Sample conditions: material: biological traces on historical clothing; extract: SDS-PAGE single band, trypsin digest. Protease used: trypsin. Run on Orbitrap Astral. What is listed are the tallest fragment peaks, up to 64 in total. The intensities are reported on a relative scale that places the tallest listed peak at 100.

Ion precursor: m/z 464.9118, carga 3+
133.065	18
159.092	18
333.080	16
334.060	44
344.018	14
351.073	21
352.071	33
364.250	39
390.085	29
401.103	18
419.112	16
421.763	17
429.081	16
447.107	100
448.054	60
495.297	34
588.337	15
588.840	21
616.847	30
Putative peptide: C[Carbamidomethyl]GWFDAVILRR
Probability correct: 99%
Cleavages seen: 5 of 10
Stretches of unproven order: A6-R11
Identified fragments:
364.250 → y6^2
495.297 → y8^2
616.847 → y10^2
159.092 → Imm-W
421.763 → y7^2
588.337 → y9^2